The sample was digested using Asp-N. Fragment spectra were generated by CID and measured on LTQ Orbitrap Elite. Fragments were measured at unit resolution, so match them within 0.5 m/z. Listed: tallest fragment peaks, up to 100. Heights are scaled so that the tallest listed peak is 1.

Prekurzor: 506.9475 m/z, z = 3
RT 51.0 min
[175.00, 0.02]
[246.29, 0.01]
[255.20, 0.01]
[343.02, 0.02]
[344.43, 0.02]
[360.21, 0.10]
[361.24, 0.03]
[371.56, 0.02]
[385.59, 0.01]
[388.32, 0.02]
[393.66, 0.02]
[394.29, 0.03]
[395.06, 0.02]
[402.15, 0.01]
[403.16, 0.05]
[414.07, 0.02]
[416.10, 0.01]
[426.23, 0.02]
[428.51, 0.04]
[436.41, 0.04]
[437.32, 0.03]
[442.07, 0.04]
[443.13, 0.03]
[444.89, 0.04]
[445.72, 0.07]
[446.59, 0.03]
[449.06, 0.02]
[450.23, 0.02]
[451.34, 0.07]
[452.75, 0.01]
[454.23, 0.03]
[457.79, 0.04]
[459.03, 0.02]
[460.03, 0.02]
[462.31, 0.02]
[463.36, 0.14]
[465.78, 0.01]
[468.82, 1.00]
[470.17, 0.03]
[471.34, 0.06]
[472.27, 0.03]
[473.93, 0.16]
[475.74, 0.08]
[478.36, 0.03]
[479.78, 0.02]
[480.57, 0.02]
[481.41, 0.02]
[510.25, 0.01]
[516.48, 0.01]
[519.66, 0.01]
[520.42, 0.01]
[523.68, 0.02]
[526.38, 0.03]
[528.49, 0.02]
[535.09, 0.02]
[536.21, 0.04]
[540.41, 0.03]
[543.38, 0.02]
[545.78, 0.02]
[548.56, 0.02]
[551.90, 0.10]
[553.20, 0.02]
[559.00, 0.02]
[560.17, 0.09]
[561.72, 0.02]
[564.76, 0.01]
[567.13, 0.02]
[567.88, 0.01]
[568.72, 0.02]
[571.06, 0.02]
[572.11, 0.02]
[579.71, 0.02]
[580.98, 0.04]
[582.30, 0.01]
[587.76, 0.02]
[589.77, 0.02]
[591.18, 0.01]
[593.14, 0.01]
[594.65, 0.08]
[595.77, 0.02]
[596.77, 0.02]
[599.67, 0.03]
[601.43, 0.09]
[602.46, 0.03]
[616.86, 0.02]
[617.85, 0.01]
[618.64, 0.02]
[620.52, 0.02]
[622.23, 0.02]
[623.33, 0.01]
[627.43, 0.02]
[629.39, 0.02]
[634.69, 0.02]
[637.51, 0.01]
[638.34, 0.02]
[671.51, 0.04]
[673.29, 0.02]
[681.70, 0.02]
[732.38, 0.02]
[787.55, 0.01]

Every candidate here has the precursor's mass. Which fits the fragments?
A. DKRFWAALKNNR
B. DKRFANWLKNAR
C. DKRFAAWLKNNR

B: DKRFANWLKNAR.

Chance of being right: 99%
Peak labels: y3 360.21; y3 iso1 361.24; y6²⁺ 394.29; y11³⁺ 468.82; y9²⁺ 560.17; y5 601.43; y5 iso1 602.46; b6 732.38